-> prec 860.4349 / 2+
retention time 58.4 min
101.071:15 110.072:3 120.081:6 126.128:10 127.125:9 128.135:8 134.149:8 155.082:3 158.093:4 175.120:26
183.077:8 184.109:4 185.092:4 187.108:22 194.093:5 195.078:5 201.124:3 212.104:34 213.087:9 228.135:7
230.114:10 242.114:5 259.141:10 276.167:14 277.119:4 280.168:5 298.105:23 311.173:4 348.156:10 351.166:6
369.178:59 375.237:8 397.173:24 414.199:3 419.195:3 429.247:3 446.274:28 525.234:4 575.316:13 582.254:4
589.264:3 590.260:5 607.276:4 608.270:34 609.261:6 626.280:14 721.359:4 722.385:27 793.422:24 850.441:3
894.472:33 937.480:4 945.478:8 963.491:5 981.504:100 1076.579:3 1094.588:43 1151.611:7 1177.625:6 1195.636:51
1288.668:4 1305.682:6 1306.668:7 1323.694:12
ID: Q[Ammonia-loss]ADVQTLSTAFEAVTR
Certainty: more likely than not
Precursor neutral mass: 1718.855 Da
Annotated peaks: imm Q 101.071; imm F 120.081; a2 155.082; y1-NH3 158.093; y1 175.120; b2 183.077; int LS 201.124; int QT-H2O 212.104; int VQ 228.135; int QT 230.114; y2-NH3 259.141; y2 276.167; int FE 277.119; b3 298.105; int AFE 348.156; a4 369.178; y3 375.237; b4 397.173; int ADVQ 414.199; int AFEA 419.195; y4-NH3 429.247; y4 446.274; b5 525.234; y5 575.316; b6-H2O 608.270; b6 626.280; b7-H2O 721.359; y6 722.385; y7 793.422; y8 894.472; y9-H2O 963.491; y9 981.504; y10-H2O 1076.579; y10 1094.588; y11-H2O 1177.625; y11 1195.636; y12-H2O 1305.682; y12-NH3 1306.668; y12 1323.694

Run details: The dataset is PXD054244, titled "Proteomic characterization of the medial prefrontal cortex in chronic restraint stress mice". Taxon: Mus musculus. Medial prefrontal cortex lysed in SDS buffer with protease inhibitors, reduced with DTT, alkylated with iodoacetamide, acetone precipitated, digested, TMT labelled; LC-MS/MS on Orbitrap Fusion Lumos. Conditions of this sample: material: medial prefrontal cortex. Protein cleavage by trypsin. Instrument: Orbitrap Fusion Lumos.